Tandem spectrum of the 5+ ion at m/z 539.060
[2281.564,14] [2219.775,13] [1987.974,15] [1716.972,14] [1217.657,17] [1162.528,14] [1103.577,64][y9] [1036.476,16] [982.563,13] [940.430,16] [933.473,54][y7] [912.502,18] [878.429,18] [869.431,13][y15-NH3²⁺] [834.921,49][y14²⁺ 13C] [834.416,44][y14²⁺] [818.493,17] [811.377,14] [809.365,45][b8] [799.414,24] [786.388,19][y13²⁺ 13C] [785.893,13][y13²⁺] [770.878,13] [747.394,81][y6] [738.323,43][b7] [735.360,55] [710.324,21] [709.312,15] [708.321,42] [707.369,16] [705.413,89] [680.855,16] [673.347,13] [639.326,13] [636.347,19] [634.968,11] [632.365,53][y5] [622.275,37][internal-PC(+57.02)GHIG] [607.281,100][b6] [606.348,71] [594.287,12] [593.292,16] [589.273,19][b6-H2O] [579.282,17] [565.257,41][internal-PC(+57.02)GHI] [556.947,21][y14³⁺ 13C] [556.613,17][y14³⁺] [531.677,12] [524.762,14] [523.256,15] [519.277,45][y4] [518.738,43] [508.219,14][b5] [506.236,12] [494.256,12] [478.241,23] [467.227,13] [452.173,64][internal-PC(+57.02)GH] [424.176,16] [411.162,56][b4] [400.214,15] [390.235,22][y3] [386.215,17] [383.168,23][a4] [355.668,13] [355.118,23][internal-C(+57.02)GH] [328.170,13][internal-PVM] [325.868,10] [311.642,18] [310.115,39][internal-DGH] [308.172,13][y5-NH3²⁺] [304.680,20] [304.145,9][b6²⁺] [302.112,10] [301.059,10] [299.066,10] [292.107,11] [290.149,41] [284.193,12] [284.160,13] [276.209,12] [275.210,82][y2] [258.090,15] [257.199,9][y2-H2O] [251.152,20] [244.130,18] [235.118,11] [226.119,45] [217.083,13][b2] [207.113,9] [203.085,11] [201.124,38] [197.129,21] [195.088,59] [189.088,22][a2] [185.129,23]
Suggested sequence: TDGHPVMAAGSPC(+57.02)GHIGLWDLEDKK
Confidence in the match: 0.99
Elemental formula: C116H179N33O37S2
Theoretical neutral mass: 2690.2581 Da
Matched intensity: 47%
Protein match: WD repeat-containing protein 36 (WDR36, Q8NI36)
Protein positions: 243-267
Observed mass: 2690.264 Da
Residues whose order the peaks leave open: T1-D2, G3-H4, A9-S11, C13-I16, G17-L18

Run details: Biological source: Homo sapiens. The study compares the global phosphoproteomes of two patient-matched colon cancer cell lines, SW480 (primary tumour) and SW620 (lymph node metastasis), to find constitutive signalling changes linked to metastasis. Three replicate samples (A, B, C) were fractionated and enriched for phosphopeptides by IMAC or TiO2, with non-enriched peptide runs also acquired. Experimental condition: material: cultured colon cancer cells; method: Q Exactive LC-MS/MS. Proteins were digested with trypsin. Ion dissociation was performed by HCD.